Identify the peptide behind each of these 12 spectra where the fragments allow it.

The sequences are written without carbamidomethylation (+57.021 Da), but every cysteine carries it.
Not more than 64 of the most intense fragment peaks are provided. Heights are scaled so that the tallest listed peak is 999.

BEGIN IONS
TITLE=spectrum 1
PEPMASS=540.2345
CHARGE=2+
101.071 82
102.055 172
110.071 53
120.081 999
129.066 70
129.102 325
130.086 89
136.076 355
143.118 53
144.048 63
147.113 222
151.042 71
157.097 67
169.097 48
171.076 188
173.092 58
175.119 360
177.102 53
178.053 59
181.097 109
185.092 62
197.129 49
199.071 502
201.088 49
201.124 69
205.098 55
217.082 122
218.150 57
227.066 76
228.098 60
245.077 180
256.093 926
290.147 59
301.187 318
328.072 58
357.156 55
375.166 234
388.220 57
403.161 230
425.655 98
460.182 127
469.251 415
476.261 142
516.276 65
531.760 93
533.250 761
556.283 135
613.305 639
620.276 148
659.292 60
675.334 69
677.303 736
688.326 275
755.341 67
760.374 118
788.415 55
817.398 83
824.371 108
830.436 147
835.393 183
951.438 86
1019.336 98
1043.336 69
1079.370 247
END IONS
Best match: (+26)-DGGFGSPGGM(ox)R
Reliability: fairly confident
Competing matches: nothing close
Theoretical neutral mass: 1078.4502 Da; Error: +3.9 ppm; Protein match: DEAD-box ATP-dependent RNA helicase 40 (LOC107815007, A0AC58SLA2); Neutral mass: 1078.454 Da
Peaks accounted for: y1 (175.119), y5 (533.250), y6 (620.276), y7 (677.303), y8 (824.371), b2 (199.071), b3 (256.093), b4 (403.161), b5 (460.182), y5-CH4SO (469.251), y6-CH4SO (556.283), y7-CH4SO (613.305), y7-H2O (659.292), y8-CH4SO (760.374), y9-CH4SO (817.398), a2 (171.076), a3 (228.098), a4 (375.166), SP-CO internal (157.097), GF-CO internal (177.102), SP internal (185.092), GF internal (205.098), immonium F (120.081)

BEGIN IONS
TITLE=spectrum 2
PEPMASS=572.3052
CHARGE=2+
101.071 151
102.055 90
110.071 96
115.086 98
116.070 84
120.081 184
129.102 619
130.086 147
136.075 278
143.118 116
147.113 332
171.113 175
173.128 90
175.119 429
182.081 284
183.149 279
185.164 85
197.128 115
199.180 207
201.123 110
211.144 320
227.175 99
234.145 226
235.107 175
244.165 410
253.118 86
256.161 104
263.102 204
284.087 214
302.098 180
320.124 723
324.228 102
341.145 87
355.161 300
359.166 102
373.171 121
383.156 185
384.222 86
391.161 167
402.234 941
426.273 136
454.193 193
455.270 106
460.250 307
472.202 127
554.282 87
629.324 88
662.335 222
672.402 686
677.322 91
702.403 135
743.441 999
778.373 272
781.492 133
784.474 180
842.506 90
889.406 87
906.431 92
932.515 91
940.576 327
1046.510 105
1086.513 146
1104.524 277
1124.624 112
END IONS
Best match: EGDVAVLSTPR
Reliability: confident
Competing matches: nothing close
Chemical formula: C48H82N14O18; Theoretical neutral mass: 1142.5932 Da; Error: +2.4 ppm; Neutral mass: 1142.596 Da
Peaks accounted for: y1 (175.119), y4 (460.250), y6 (672.402), y7 (743.441), y8 (842.506), b3 (302.098), b5 (472.202), b3-H2O (284.087), b4-H2O (383.156), b5-H2O (454.193), a1 (102.055)

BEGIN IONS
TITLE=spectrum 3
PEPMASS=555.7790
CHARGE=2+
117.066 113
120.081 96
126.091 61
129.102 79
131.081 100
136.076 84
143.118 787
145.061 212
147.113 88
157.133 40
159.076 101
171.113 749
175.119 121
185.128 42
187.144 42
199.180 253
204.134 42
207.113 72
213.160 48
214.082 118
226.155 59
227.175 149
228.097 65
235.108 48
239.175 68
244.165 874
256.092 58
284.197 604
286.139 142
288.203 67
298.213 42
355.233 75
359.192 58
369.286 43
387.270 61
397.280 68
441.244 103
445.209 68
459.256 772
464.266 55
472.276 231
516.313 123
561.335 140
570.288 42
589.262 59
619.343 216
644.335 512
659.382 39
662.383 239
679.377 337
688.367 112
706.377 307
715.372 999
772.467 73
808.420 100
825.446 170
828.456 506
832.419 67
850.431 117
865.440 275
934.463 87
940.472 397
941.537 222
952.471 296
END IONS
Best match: ASSGEYEVLR
Reliability: fairly confident
Competing matches: nothing close
Chemical formula: C47H75N13O18; Theoretical neutral mass: 1109.5353 Da; Error: +7.3 ppm; Neutral mass: 1109.543 Da
Peaks accounted for: y1 (175.119), y2 (288.203), y3 (387.270), y4 (516.313), y5 (679.377), y6 (808.420), y7 (865.440), y8 (952.471), b2 (159.076), y8-H2O (934.463), b3-H2O (228.097), a2 (131.081), immonium Y (136.076)

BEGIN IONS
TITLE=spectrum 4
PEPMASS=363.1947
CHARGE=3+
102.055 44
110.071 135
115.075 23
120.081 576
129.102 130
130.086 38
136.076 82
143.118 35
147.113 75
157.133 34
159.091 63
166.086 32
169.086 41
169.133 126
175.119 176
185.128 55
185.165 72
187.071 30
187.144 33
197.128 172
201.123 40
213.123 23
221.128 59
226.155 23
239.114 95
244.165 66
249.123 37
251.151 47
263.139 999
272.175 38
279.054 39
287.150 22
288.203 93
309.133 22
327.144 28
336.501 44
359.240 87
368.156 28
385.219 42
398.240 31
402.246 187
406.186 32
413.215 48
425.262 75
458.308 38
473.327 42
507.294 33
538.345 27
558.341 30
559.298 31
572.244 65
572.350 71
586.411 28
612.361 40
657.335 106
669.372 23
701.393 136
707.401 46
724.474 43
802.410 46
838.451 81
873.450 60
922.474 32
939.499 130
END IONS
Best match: FTHEGINLR isolated at M+1
Reliability: confident
Competing matches: nothing close
Chemical formula: C48H75N15O14; Theoretical neutral mass: 1085.5618 Da; Neutral mass: 1086.562 Da (M+1 peak)
Peaks accounted for: y1 (175.119), y2 (288.203), y3 (402.246), y5 (572.350), y6 (701.393), y7 (838.451), y8 (939.499), b2 (249.123), b5 (572.244), y3-NH3 (385.219), y8-NH3 (922.474), a2 (221.128), THE internal (368.156), GINL internal (398.240), immonium E (102.055), immonium H (110.071), immonium F (120.081)

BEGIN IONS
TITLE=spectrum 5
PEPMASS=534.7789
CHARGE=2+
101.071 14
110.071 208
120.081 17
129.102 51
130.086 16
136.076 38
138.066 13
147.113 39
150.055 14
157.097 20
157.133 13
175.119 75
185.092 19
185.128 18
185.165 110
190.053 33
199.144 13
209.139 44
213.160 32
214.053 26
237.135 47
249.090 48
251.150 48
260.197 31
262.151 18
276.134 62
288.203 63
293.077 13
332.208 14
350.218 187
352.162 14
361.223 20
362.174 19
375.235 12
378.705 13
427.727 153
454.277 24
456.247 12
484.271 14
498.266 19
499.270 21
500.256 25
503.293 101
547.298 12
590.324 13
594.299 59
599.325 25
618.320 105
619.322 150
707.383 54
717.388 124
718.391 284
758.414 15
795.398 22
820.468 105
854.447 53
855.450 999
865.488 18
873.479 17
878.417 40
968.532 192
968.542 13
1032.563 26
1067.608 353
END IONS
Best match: TM(ox)LLYQQR
Reliability: tentative
Competing matches: nothing close
Neutral mass: 1067.543 Da
Peaks accounted for: y1 (175.119), y4 (594.299), y5 (707.383), y6 (820.468), b2 (249.090), b3 (362.174), b2-CH4SO (185.092), immonium Q (101.071), immonium Y (136.076)

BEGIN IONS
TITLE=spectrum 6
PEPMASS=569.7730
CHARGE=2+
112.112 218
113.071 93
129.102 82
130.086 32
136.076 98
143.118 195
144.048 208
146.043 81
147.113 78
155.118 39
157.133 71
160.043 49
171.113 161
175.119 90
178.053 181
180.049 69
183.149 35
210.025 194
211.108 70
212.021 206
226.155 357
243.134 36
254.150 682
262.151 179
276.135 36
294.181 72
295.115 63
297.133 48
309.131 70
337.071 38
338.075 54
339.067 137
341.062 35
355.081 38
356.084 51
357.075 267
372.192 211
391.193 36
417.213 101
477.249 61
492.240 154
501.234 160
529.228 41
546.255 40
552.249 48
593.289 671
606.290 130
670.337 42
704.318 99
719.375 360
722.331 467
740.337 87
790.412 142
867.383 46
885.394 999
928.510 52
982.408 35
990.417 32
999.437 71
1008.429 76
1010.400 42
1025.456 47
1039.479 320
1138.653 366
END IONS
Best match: (+26)-LNYETTESR
Reliability: leaning
Competing matches: nothing close
Neutral mass: 1137.531 Da
Peaks accounted for: y1 (175.119), y2 (262.151), y3 (391.193), y4 (492.240), y5 (593.289), y6 (722.331), y7 (885.394), y8 (999.437), b2 (254.150), b3 (417.213), b4 (546.255), y6-H2O (704.318), y7-H2O (867.383), y8-NH3 (982.408), b4-NH3 (529.228), a1 (112.112), a2 (226.155), immonium Y (136.076)

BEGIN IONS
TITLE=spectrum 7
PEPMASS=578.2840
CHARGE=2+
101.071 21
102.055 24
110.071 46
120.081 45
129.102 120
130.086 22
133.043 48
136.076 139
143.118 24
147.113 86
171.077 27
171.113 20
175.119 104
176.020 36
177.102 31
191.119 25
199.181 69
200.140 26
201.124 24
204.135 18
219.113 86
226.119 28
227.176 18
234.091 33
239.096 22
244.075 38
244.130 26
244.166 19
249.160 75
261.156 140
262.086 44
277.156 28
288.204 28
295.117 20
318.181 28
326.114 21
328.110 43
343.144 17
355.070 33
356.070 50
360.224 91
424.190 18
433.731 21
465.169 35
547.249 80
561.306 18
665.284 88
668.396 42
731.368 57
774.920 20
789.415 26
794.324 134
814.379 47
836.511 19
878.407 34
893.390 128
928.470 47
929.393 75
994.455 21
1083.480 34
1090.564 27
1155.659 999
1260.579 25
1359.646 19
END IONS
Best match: YLM(ox)AIGGNDGK isolated at M+1
Reliability: tentative
Competing matches: nothing close
Neutral mass: 1154.553 Da (M+1 peak)
Peaks accounted for: y1 (147.113), y2 (204.135), y6 (547.249), y8 (731.368), y9 (878.407), b2 (277.156), b3 (424.190), y1-H2O (129.102), y1-NH3 (130.086), a2 (249.160), immonium Y (136.076)

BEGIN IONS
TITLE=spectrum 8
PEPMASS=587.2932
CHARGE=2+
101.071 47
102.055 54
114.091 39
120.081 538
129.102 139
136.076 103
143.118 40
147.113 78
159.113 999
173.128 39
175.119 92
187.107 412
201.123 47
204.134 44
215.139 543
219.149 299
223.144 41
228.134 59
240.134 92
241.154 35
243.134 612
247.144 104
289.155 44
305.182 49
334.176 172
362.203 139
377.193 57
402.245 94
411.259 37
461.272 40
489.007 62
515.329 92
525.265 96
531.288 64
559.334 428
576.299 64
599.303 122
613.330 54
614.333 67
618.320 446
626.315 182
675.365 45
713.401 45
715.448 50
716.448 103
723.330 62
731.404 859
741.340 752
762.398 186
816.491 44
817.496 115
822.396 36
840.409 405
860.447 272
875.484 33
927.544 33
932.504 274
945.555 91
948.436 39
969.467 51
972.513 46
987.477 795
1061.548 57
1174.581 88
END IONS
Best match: SVFVDTYGTGK
Reliability: confident
Competing matches: nothing close
Chemical formula: C53H80N12O18; Theoretical neutral mass: 1172.5714 Da; Error: +0.4 ppm; Neutral mass: 1172.572 Da
Peaks accounted for: y1 (147.113), y2 (204.134), y3 (305.182), y4 (362.203), y5 (525.265), y6 (626.315), y7 (741.340), y8 (840.409), y9 (987.477), b2 (187.107), b3 (334.176), y1-H2O (129.102), y7-H2O (723.330), y8-H2O (822.396), y9-H2O (969.467), a2 (159.113), VF-CO internal (219.149), VF internal (247.144), immonium F (120.081), immonium Y (136.076)

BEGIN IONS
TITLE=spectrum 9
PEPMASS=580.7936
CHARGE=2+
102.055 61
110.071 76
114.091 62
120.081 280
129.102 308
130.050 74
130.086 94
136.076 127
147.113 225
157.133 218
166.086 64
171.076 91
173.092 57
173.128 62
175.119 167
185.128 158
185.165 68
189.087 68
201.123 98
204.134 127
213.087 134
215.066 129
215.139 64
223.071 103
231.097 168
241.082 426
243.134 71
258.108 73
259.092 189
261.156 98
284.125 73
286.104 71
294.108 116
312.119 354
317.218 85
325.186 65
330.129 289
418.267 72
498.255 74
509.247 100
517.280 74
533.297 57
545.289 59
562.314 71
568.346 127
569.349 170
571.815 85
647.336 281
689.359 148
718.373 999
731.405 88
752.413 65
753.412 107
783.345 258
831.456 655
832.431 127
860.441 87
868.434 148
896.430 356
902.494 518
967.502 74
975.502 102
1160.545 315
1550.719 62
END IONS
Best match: (ac)-DTALANDTLGK
Reliability: fairly confident
Competing matches: nothing close
Chemical formula: C48H81N13O20; Theoretical neutral mass: 1159.5721 Da; Error: +0.5 ppm; Neutral mass: 1159.573 Da
Peaks accounted for: y1 (147.113), y2 (204.134), y3 (317.218), y4 (418.267), y5 (533.297), y6 (647.336), y7 (718.373), y8 (831.456), y9 (902.494), b2 (259.092), b3 (330.129), y1-H2O (129.102), y1-NH3 (130.086), b2-H2O (241.082), b3-H2O (312.119), a1 (130.050), a2 (231.097), AL-CO internal (157.133), TA internal (173.092), AL internal (185.128), TL internal (215.139)

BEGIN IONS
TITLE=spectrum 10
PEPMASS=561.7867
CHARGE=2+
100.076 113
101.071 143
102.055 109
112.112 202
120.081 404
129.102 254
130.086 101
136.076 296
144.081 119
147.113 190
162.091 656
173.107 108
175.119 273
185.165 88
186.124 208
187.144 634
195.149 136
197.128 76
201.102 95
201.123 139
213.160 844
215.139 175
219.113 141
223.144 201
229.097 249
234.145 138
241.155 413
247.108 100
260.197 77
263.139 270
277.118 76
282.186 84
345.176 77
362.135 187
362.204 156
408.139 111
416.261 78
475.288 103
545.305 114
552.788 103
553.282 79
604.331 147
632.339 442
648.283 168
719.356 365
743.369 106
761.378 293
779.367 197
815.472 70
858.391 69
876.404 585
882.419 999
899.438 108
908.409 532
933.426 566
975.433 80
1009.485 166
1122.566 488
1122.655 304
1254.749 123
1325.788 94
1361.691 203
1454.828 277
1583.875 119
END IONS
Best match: (+26)-LTYDEIQSK
Reliability: tentative
Competing matches: nothing close
Neutral mass: 1121.559 Da
Peaks accounted for: y1 (147.113), y2 (234.145), y3 (362.204), y4 (475.288), y5 (604.331), y6 (719.356), y7 (882.419), b2 (241.155), b5 (648.283), b6 (761.378), y1-H2O (129.102), y1-NH3 (130.086), y3-NH3 (345.176), b2-H2O (223.144), a1 (112.112), a2 (213.160), parent (1122.566), YDE internal (408.139), immonium Q (101.071), immonium E (102.055), immonium Y (136.076)

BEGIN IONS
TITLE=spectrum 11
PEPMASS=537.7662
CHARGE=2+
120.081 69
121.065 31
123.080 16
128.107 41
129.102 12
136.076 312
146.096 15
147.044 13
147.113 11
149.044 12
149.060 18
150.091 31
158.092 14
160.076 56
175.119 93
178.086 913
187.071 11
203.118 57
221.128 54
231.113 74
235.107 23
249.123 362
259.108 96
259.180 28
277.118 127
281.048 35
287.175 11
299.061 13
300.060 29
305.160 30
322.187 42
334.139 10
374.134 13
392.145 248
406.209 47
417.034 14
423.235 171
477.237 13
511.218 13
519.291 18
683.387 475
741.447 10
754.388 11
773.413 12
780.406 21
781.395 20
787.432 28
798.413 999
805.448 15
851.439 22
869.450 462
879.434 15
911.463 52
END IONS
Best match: (ac)-YADFLTFR
Reliability: leaning
Competing matches: nothing close
Neutral mass: 1073.518 Da
Peaks accounted for: y1 (175.119), y2 (322.187), y3 (423.235), y5 (683.387), y6 (798.413), y7 (869.450), b2 (277.118), b3 (392.145), y1-NH3 (158.092), y2-NH3 (305.160), y3-NH3 (406.209), y4-NH3 (519.291), y6-H2O (780.406), y7-H2O (851.439), b2-H2O (259.108), b3-H2O (374.134), a1 (178.086), a2 (249.123), AD internal (187.071), ADF internal (334.139), DFLT internal (477.237), immonium F (120.081), immonium Y (136.076)

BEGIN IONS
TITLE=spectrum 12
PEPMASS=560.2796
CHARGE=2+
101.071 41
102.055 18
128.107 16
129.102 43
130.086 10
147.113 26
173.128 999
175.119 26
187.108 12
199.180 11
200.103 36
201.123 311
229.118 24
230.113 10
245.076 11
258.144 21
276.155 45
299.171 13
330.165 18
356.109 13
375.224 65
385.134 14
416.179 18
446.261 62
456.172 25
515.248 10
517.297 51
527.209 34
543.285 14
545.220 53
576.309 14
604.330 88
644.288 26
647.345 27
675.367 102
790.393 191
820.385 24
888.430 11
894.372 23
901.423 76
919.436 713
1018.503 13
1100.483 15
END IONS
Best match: TVEDASAAVEK
Reliability: confident
Competing matches: nothing close
Chemical formula: C46H78N12O20; Theoretical neutral mass: 1118.5455 Da; Error: -0.8 ppm; Protein match: Small ribosomal subunit protein cS22 (LOC104244777, A0A1U7YIB5); Neutral mass: 1118.545 Da
Peaks accounted for: y1 (147.113), y2 (276.155), y3 (375.224), y4 (446.261), y5 (517.297), y6 (604.330), y7 (675.367), y8 (790.393), y9 (919.436), y10 (1018.503), b2 (201.123), b3 (330.165), y1-H2O (129.102), y1-NH3 (130.086), y2-H2O (258.144), y9-H2O (901.423), a2 (173.128), VE internal (229.118), ASA internal (230.113), ED internal (245.076), immonium E (102.055)

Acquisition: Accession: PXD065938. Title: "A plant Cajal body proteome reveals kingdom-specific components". Taxonomy: Nicotiana benthamiana. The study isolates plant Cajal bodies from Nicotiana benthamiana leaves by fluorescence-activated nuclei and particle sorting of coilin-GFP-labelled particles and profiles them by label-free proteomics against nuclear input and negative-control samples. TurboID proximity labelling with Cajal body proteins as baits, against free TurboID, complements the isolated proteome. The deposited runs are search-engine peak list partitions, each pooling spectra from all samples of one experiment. Protease used: trypsin. Note that fragments of known charge are reported as if singly charged.